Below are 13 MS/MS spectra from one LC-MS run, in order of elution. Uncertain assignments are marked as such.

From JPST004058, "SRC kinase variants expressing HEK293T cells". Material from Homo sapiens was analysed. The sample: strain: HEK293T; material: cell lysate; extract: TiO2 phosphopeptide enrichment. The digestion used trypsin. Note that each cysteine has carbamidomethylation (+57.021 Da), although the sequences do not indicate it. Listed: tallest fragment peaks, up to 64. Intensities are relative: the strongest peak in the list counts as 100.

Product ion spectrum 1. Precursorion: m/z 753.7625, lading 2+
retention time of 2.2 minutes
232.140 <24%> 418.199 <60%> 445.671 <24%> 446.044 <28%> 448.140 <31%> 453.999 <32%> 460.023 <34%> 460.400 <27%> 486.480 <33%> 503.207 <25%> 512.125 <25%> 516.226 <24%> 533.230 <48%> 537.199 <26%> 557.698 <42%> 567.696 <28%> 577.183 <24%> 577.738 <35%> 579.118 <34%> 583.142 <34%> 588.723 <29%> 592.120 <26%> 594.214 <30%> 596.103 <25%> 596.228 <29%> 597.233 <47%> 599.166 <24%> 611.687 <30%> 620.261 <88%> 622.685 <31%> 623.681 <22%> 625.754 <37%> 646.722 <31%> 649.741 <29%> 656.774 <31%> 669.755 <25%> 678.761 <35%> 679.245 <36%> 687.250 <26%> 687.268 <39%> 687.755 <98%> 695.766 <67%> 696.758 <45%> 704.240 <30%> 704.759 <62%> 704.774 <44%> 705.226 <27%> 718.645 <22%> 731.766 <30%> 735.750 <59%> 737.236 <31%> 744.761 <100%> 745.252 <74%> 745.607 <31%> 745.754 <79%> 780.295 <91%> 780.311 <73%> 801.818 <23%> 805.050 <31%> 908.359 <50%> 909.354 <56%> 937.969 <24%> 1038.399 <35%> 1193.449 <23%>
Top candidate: QSSS[Phospho]EQCSDGEGR - more likely than not / QSS[Phospho]SEQCSDGEGR - less likely / QS[Phospho]SSEQCSDGEGR - less likely
Same sequence; the site is what is uncertain.
Species: Homo sapiens
Fragment matches for the first candidate: y2 232.140, y4 418.199, y8-H2O²⁺ 445.671, y5 533.230, y11-H3PO4²⁺ 597.233, b5 599.166, y6 620.261, p-H3PO4²⁺ 704.774, p-H2O²⁺ 744.761, p-NH3²⁺ 745.252, p-NH3²⁺ isotope 745.754, y7 780.295, y8 908.359, y11-H3PO4 1193.449

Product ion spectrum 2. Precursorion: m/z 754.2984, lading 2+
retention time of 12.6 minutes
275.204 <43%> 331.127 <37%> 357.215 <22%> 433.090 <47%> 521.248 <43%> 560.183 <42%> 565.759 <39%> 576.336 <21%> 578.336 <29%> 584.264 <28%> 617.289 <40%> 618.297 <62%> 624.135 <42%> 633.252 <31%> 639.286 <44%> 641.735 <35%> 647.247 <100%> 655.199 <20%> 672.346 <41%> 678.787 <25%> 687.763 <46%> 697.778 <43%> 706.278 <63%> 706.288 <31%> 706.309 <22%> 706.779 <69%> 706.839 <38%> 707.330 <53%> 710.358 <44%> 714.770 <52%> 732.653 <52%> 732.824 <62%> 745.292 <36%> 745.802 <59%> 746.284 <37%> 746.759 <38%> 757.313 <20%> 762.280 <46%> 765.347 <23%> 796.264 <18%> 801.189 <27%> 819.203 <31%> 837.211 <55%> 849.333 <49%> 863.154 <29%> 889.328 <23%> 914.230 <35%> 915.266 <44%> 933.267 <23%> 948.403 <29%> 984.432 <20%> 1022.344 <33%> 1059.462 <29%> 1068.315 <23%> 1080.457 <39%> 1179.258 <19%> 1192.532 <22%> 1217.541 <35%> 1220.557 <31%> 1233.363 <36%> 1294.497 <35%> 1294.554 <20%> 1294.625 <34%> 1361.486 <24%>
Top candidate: DVDDDY[Phospho]ETAEKK - highly likely
Cleavages seen: 5 of 11
Species: Homo sapiens
Fragment matches: y2 275.204, b5 560.183, y5 576.336, y10²⁺ 647.247, y11-H2O²⁺ 687.763, p-H2O²⁺ 745.292, b7-H2O 914.230, y7 948.403, b10 1233.363, b11 1361.486

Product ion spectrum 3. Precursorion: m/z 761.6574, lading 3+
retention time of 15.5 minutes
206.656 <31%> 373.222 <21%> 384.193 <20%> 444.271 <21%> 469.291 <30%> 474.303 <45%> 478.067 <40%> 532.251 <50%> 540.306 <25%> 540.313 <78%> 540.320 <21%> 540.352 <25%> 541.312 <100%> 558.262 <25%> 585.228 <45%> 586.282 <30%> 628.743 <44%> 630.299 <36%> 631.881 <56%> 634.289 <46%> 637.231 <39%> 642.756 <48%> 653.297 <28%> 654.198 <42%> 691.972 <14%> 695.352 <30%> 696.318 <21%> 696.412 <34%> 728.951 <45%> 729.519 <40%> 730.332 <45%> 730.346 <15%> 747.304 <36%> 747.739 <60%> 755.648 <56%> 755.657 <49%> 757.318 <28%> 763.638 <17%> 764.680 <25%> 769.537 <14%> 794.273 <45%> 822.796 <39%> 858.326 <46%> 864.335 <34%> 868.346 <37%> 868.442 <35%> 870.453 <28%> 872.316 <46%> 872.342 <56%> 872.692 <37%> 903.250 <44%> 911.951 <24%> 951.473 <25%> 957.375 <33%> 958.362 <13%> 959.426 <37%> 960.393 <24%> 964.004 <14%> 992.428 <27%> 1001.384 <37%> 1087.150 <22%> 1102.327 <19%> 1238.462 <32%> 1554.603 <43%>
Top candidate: RQGSEHTY[Phospho]ESCGDGVPAPQK - more likely than not / RQGSEHTYES[Phospho]CGDGVPAPQK - less likely
Same sequence; the site is what is uncertain.
Species: Homo sapiens
Fragment matches for the first candidate: y5 540.313, b5 558.262, y7 696.412, p-H2O³⁺ 755.648, b13²⁺ 794.273, b14²⁺ 822.796, y9 868.442, b15²⁺ 872.316, b10-NH3 1238.462

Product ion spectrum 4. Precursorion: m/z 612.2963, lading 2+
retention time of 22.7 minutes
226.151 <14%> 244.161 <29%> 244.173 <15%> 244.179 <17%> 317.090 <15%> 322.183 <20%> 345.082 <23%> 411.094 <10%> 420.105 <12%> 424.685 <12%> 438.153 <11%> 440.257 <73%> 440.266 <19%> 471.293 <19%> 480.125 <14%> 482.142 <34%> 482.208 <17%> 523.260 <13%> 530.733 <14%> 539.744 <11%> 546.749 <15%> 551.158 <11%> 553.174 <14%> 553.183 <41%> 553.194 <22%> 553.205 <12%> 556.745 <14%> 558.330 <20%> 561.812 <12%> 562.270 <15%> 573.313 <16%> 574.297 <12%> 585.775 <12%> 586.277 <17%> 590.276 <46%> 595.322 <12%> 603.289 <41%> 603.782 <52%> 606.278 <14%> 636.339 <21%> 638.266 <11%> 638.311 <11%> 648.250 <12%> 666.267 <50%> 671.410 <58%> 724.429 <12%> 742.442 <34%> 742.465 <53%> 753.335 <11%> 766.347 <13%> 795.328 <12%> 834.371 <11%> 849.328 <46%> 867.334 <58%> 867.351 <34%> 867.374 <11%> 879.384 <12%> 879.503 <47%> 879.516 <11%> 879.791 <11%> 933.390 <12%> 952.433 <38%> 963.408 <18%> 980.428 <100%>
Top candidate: TY[Phospho]HALSNLPK - almost certain
Cleavages seen: 7 of 9
Species: Homo sapiens
Fragment matches: a2 317.090, b2 345.082, y8²⁺ 440.257, y4 471.293, b3 482.142, b8-NH3²⁺ 482.208, b9-NH3²⁺ 530.733, b4 553.183, y5 558.330, p-H2O²⁺ 603.289, p-NH3²⁺ 603.782, b5-H2O 648.250, b5 666.267, y6 671.410, y7-H2O 724.429, y7 742.442, b7-H2O 849.328, b7 867.334, y8 879.503, a8 952.433, b8-NH3 963.408, b8 980.428

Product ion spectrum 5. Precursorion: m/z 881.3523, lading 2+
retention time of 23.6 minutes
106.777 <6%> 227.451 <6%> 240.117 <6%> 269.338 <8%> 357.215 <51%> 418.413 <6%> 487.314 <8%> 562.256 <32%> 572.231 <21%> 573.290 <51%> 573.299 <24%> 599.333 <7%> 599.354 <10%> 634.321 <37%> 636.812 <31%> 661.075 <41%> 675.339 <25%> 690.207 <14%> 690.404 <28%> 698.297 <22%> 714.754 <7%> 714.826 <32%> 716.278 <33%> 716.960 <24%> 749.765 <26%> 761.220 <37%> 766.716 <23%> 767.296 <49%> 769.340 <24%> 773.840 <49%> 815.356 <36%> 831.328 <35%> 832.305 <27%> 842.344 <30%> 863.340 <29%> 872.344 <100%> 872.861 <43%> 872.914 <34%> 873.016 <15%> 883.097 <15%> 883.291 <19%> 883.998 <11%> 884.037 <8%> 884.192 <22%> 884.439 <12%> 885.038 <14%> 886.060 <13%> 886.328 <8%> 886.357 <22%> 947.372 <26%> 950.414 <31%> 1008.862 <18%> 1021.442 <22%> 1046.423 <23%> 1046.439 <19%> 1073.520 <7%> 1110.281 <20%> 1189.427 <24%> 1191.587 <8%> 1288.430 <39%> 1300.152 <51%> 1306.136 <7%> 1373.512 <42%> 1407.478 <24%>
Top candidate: IDKTDY[Phospho]MVGSY[Phospho]GPR - highly likely
Cleavages seen: 6 of 13
Species: Homo sapiens
Fragment matches: b3 357.215, y4 572.231, b5 573.290, y6 716.278, y12²⁺ 767.296, y7 815.356, p-H2O²⁺ 872.344, b7 947.372, b8 1046.423, y9 1189.427

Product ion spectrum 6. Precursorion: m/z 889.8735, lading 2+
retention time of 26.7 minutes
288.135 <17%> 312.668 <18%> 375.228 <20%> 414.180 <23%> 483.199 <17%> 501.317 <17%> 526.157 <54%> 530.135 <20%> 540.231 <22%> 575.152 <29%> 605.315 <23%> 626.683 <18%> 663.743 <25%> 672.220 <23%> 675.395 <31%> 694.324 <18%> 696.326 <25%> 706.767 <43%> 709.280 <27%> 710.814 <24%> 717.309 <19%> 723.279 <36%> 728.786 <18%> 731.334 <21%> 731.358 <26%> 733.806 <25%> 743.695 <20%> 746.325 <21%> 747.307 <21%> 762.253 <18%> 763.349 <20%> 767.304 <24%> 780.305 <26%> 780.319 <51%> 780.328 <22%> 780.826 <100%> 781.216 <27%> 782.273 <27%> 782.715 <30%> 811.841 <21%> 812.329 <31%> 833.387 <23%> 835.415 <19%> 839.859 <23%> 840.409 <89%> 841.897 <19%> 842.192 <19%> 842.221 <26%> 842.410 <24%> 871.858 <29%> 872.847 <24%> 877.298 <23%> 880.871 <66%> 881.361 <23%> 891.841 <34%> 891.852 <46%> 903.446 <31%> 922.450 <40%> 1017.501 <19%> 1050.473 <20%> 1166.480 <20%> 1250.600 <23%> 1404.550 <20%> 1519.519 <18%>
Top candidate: VGMGSSY[Phospho]NGQDEVDIK - about even / VGMGS[Phospho]SYNGQDEVDIK - less likely / VGMGSS[Phospho]YNGQDEVDIK - less likely
Same sequence; the site is what is uncertain.
Species: Homo sapiens
Fragment matches for the first candidate: b3 288.135, y3 375.228, b5-H2O 414.180, y12-NH3²⁺ 709.280, b7 762.253, p-H2O²⁺ 880.871, p-NH3²⁺ 881.361, y8 903.446, y9 1017.501, b14 1519.519

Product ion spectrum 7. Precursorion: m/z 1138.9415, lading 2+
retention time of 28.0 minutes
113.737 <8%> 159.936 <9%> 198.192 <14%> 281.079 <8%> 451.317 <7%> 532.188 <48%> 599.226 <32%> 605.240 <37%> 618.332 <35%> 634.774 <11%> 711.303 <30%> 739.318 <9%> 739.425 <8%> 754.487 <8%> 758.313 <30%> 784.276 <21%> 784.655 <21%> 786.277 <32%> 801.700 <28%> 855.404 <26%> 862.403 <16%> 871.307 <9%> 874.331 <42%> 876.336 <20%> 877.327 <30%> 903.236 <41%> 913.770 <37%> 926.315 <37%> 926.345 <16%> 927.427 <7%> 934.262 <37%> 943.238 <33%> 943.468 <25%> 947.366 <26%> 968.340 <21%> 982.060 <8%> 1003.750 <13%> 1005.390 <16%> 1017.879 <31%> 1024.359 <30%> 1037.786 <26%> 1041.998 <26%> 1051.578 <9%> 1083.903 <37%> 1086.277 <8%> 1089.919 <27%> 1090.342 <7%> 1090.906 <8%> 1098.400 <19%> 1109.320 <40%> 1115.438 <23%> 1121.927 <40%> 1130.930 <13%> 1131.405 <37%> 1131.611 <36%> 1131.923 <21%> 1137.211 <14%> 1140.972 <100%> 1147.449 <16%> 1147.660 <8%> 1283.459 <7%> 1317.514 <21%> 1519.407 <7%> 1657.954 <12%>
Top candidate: M[Oxidation]GMGNNYSGGYGTPDGLGGY[Phospho]GR - less likely / MGM[Oxidation]GNNYSGGYGTPDGLGGY[Phospho]GR - less likely
Same sequence; the site is what is uncertain.
Fragment matches for the first candidate: y4 532.188, b7 784.276, b8 871.307, y8 874.331, b10-NH3 968.340, b11-NH3 1131.405

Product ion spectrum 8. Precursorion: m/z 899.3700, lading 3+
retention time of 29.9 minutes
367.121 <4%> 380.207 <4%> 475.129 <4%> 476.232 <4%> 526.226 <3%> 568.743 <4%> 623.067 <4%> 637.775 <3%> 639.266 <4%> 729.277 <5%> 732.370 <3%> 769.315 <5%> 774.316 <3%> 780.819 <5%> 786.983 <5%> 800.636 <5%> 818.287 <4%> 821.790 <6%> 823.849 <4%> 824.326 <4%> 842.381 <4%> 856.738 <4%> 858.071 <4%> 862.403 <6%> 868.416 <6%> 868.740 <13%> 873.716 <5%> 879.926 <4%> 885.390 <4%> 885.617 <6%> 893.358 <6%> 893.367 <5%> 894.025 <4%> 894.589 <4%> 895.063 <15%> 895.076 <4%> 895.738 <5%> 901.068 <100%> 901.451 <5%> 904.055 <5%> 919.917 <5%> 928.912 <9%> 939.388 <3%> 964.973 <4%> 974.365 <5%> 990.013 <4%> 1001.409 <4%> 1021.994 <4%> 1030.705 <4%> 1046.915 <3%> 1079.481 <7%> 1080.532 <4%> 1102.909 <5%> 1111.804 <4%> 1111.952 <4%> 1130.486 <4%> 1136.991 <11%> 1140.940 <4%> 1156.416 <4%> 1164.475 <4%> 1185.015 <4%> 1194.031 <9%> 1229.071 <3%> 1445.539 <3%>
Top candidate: [Gln->pyro-Glu]-QVQHEESTEGEADHSGY[Phospho]AGELGFR - more likely than not / [Gln->pyro-Glu]-QVQHEESTEGEADHS[Phospho]GYAGELGFR - less likely
Same sequence; the site is what is uncertain.
Species: Homo sapiens
Fragment matches for the first candidate: b4 476.232, b9²⁺ 526.226, y10²⁺ 568.743, y7-NH3 732.370, b14²⁺ 780.819, b15²⁺ 824.326, p-H2O³⁺ 893.367, b17²⁺ 974.365, b20²⁺ 1102.909

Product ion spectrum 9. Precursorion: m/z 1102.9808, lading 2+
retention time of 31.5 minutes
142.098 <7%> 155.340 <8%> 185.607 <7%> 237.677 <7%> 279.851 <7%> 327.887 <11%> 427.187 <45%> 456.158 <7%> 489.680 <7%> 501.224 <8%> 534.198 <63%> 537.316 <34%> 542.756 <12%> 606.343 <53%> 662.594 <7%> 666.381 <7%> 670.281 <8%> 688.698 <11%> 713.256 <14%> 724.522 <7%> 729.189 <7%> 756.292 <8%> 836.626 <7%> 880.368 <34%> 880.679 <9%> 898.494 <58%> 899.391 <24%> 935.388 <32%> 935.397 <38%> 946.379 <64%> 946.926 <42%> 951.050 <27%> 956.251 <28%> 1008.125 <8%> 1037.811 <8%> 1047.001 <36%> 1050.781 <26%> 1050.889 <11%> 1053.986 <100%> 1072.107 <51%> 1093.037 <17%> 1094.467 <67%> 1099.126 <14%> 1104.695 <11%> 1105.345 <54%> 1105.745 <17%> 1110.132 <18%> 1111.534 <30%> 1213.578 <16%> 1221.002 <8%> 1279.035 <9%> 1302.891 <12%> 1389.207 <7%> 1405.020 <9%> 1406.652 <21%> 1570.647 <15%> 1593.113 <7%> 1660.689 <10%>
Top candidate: APEEGDAEVMQLGSSS[Phospho]PPPAR - more likely than not / APEEGDAEVMQLGSS[Phospho]SPPPAR - less likely / APEEGDAEVMQLGS[Phospho]SSPPPAR - less likely
Same sequence; the site is what is uncertain.
Species: Homo sapiens
Fragment matches for the first candidate: b4 427.187, y5 537.316, y6-H3PO4 606.343, b7 670.281, b9-H2O 880.368, y9 935.397, p-H3PO4²⁺ 1053.986, p-NH3²⁺ 1094.467, y13 1406.652, b16-H3PO4 1570.647

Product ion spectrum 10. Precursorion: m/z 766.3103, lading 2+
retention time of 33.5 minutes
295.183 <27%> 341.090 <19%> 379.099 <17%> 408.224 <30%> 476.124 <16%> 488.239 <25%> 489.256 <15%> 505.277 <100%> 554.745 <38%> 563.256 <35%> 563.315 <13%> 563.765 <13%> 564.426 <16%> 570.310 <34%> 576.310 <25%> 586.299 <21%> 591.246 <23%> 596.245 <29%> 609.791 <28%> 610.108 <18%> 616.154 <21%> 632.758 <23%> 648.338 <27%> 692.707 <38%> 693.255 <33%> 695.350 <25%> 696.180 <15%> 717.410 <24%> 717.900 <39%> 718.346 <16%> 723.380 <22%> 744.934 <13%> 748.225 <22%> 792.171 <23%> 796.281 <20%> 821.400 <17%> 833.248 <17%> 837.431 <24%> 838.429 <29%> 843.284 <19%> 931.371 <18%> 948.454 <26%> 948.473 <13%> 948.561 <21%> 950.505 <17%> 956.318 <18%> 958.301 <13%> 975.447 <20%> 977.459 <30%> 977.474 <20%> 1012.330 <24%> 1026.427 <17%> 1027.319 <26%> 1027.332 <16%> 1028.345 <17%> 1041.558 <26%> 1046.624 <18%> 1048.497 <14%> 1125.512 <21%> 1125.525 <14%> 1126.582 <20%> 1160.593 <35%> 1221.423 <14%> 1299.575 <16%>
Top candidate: YY[Phospho]CQNFAPNFK - more likely than not / Y[Phospho]YCQNFAPNFK - less likely
Same sequence; the site is what is uncertain.
Species: Homo sapiens
Fragment matches for the first candidate: a2 379.099, y3 408.224, y4 505.277, y9-NH3²⁺ 554.745, y9²⁺ 563.256, y5 576.310, y6 723.380, y7 837.431, y8-NH3 948.454, b7 1027.332, y9 1125.512, b9-NH3 1221.423

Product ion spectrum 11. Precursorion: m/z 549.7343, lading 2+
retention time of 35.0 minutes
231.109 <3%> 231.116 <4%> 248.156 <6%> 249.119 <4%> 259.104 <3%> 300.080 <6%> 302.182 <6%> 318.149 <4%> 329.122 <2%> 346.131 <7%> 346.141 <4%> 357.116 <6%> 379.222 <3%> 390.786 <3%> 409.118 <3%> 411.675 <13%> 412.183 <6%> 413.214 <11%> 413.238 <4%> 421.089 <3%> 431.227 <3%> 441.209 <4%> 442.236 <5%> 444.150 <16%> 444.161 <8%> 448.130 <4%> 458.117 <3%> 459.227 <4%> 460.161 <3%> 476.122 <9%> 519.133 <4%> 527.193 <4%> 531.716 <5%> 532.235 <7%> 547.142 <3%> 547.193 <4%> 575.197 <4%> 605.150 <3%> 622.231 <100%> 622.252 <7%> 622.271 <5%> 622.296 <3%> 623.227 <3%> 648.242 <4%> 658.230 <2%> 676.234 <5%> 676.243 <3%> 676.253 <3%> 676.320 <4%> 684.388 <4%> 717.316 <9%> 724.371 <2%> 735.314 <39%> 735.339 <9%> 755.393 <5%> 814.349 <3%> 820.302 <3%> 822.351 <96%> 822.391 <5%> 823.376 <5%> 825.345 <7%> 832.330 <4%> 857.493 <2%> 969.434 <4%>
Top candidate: EFSIY[Phospho]MTK - almost certain
Cleavages seen: 5 of 7
Species: Homo sapiens
Fragment matches: y2 248.156, a2 249.119, b2-H2O 259.104, b3-H2O 346.141, y6²⁺ 411.675, internal SIY[Phospho] 444.150, internal Y[Phospho]MT-H2O 458.117, b4-H2O 459.227, internal Y[Phospho]MT 476.122, internal SIY[Phospho]M 575.197, y4 622.231, y5-H2O 717.316, y5 735.314, y6 822.351, y7 969.434

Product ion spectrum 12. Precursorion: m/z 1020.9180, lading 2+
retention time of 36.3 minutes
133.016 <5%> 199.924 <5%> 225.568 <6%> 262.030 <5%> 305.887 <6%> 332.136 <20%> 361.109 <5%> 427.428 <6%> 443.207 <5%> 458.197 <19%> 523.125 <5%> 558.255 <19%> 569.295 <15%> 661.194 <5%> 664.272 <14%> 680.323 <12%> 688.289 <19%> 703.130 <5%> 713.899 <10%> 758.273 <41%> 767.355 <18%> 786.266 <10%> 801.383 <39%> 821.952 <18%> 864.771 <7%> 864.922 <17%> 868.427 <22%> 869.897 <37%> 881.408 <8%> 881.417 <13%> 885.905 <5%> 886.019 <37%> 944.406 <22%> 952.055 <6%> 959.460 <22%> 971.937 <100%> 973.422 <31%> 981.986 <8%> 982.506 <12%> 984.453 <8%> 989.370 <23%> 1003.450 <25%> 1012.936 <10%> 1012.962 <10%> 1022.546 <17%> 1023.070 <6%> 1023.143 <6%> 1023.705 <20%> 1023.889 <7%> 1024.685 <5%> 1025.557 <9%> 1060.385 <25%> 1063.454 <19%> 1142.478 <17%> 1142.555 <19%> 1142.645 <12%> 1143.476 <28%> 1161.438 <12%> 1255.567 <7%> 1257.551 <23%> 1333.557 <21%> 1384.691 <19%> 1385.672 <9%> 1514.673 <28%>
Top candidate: GFGS[Phospho]VEELCTNSSLGM[Oxidation]EK - highly likely
Cleavages seen: 5 of 17
Species: Homo sapiens
Fragment matches: y6 680.323, b7-H3PO4 688.289, a7 758.273, y7 767.355, b7 786.266, b8-H3PO4 801.383, y8 881.408, p-H3PO4²⁺ 971.937, y10 1142.478, y11 1255.567

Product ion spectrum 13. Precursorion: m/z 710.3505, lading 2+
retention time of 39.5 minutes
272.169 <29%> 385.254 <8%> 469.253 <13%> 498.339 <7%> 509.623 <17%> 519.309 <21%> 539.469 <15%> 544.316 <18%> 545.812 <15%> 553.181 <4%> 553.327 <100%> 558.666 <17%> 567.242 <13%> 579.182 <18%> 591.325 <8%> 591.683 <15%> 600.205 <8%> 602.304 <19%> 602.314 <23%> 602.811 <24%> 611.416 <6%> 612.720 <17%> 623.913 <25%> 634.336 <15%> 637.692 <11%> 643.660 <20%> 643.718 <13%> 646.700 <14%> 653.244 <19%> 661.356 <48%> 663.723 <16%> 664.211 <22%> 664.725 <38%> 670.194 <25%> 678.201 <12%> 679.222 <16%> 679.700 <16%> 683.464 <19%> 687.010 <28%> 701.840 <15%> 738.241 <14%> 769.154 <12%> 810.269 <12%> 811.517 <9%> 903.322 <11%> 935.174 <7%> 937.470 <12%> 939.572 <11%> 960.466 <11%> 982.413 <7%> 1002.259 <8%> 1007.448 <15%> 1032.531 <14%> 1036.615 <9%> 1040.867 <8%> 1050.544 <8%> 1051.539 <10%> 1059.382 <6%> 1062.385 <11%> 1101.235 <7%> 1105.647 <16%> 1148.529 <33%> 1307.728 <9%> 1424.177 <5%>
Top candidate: SES[Phospho]PQEALLLPR - almost certain
Cleavages seen: 9 of 11
Species: Homo sapiens
Fragment matches: y2 272.169, y3 385.254, y4 498.339, y10-H3PO4²⁺ 553.327, y10²⁺ 602.314, y10²⁺ isotope 602.811, y5 611.416, p-H3PO4²⁺ 661.356, p-NH3²⁺ 701.840, b6 738.241, y7 811.517, b9-H3PO4 937.470, y8 939.572, y9 1036.615, b10-H3PO4 1050.544, b10-H3PO4 isotope 1051.539, y10-H3PO4 1105.647, b10 1148.529